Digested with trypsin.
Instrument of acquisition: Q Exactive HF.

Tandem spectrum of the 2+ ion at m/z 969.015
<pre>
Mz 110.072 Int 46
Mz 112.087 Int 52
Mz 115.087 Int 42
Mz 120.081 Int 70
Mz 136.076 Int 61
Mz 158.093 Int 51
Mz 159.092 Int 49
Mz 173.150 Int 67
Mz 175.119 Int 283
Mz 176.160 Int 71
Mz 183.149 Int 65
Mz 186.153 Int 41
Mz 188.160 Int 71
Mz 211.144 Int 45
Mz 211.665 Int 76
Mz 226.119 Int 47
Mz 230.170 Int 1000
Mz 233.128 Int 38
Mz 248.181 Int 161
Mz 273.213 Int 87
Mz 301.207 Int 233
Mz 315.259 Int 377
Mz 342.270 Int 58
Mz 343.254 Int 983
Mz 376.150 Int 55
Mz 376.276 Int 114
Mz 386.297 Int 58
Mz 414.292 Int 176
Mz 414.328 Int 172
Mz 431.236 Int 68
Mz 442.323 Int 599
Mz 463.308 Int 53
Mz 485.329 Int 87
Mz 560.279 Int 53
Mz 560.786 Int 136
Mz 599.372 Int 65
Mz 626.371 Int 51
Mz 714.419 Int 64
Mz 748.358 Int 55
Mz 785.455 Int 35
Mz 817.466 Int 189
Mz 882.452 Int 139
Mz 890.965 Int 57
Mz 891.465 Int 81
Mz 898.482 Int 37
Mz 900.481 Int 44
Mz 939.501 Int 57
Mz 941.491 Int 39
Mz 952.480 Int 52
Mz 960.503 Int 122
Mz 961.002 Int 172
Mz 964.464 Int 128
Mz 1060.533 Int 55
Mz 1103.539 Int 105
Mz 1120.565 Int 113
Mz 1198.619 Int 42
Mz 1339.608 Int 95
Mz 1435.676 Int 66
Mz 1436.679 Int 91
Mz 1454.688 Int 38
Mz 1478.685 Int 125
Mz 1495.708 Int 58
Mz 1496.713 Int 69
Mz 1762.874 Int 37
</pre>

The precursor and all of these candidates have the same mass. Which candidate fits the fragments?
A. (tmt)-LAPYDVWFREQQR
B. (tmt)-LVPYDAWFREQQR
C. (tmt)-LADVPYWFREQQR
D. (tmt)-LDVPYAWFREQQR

B fits best. b and y ion matches: 5 for A, 10 for B, 5 for C and 7 for D.

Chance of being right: 99%
Assignments: 230.170 [whole tag], 343.254 [b1], 442.323 [b2], 315.259 [a1], 175.119 [y1], 817.466 [b5], 961.002 [p-NH3++ M+1], 414.328 [a2], 560.786 [y8++], 1478.685 [y11-NH3], 960.503 [p-NH3++], 1120.565 [y8], 1103.539 [y8-NH3], 120.081 [immonium F], 1496.713 [y11 M+1], 431.236 [y3], 136.076 [immonium Y], 1495.708 [y11], 376.150 [PYD internal], 748.358 [y11++], 560.279 [y4], 112.087 [immonium R-NH3], 158.093 [y1-NH3], 159.092 [immonium W]